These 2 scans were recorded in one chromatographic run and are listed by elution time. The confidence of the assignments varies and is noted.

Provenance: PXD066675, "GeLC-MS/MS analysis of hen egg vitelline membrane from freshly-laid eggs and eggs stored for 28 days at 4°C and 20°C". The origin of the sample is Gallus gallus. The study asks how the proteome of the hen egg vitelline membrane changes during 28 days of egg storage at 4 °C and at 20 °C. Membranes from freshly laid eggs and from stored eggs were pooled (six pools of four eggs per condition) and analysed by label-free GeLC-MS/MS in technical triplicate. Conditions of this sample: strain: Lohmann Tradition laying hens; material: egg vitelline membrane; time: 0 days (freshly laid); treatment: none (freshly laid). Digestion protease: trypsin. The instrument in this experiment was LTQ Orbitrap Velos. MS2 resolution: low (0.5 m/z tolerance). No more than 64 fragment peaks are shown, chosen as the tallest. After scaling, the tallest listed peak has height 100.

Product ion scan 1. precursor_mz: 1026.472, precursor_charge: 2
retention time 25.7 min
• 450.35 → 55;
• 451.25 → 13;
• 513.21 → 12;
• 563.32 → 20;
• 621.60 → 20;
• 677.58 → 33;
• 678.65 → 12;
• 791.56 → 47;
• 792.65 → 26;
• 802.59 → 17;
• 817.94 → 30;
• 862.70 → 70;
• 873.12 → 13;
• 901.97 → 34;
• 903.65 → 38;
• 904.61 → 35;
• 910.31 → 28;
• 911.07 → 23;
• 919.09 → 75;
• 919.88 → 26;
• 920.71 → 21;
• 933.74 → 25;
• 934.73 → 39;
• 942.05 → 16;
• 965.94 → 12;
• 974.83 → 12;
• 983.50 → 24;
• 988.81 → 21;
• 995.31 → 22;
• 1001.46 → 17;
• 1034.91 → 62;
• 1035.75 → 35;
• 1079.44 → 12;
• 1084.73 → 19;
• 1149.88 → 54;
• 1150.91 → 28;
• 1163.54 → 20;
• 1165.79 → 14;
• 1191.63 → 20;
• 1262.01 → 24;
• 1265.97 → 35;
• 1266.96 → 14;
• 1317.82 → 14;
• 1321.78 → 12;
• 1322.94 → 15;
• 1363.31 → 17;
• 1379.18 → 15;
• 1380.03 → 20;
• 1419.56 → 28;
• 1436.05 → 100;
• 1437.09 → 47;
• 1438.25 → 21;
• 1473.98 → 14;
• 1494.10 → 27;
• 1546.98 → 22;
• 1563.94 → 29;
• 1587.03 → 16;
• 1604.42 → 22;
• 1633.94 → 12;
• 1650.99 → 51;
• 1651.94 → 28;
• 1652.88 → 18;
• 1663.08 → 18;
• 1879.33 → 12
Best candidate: (cam)-SEKSQGGGDDTAANNIQFR
Confidence in the match: 0.40
Could also be: SEK(cam)SQGGGDDTAANNIQFR (confidence 0.15); SE(cam)KSQGGGDDTAANNIQFR (confidence 0.10)
Localization is not certain.
Labelled peaks (best match): y3 450.35, y3 M+1 451.25, y4 563.32, y5 677.58, y5 M+1 678.65, y6 791.56, y6 M+1 792.65, y7 862.70, b9 903.65, y8 933.74, b10-NH3 1001.46, y9 1034.91, y9 M+1 1035.75, y10 1149.88, y10 M+1 1150.91, y12 1321.78, y14 1436.05, y14 M+1 1437.09, y15-NH3 1546.98, y15 1563.94, y16-NH3 1633.94, y16 1650.99, y16 M+1 1651.94

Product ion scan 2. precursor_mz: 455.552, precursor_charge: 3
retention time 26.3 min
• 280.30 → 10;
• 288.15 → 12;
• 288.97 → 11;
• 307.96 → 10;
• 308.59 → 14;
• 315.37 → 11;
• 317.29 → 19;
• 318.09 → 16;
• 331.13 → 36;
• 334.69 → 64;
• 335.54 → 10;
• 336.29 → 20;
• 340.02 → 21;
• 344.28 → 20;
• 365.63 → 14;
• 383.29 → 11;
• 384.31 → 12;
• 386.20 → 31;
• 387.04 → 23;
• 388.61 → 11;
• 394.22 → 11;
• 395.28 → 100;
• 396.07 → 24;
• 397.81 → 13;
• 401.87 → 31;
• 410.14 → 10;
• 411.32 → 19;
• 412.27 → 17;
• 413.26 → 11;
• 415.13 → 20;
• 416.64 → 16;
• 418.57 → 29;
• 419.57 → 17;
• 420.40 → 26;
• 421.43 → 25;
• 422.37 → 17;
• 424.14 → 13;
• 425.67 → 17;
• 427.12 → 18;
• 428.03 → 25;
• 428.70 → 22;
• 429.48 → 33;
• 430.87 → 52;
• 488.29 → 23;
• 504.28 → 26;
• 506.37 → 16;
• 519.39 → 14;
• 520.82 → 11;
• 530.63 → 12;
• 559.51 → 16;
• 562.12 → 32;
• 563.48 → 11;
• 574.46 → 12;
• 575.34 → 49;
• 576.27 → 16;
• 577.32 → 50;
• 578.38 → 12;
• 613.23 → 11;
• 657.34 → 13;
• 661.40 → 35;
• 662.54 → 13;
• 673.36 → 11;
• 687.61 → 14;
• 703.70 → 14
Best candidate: no confident match